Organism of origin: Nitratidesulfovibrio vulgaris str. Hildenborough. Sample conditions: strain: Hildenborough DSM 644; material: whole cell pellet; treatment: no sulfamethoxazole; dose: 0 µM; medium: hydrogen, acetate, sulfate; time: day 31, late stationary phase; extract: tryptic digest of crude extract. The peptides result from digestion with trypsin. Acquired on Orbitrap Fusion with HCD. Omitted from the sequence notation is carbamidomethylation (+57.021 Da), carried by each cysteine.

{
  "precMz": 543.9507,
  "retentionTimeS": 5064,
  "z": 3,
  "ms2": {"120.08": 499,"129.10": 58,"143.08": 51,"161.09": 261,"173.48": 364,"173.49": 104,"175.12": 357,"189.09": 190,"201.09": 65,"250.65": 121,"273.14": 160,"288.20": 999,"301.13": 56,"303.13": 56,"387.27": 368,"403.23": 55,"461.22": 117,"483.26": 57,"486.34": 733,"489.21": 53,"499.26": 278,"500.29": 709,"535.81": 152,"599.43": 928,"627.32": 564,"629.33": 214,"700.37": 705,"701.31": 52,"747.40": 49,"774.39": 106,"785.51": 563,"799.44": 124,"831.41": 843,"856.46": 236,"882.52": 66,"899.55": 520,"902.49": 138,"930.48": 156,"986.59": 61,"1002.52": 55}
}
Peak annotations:
175.12,y1
288.20,y2
403.23,y3
500.29,y4
250.65,y4²⁺
629.33,y5
700.37,y6
799.44,y7
856.46,y8
499.26,b4
627.32,b5
774.39,b6
831.41,b7
930.48,b8
483.26,y4-NH3
902.49,a8
201.09,AE internal
120.08,F immonium
Putative IDs:
* NRIDQFGVAEPDIR [99%]
Modifications: none | Formula: C70H112N22O23 | Mass error: +2.0 ppm | Share of listed intensity explained: 55% | Bonds covered: 10 of 13 | Species: Nitratidesulfovibrio vulgaris | Neutral mass: 1628.830 Da